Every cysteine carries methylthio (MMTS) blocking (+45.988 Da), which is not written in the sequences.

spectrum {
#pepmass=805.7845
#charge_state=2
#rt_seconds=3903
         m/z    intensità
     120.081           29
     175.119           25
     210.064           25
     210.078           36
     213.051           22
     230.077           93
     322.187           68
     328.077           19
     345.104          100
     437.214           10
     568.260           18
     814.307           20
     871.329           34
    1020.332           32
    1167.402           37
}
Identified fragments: {"y4": 568.260, "y6": 814.307, "y7": 871.329, "y8": 1020.332, "y9": 1167.402, "b2": 230.077, "b3": 345.104, "b2-NH3": 213.051, "b3-NH3": 328.077, "imm F": 120.081}
Rank 1: NDDVFCGPCYEEK (confident, 99%)
Chemical formula: C66H95N15O24S4
Explained intensity: 71%
Bonds covered: 7 of 12
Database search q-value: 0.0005
Species: Caenorhabditis elegans
Stretches of unproven order: N1-D2, P8-C9, Y10-K13

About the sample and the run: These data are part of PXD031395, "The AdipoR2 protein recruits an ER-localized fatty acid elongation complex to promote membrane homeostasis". Organisms in this study: Caenorhabditis elegans and Homo sapiens. Proteolysis: trypsin. Peptides were fragmented with HCD.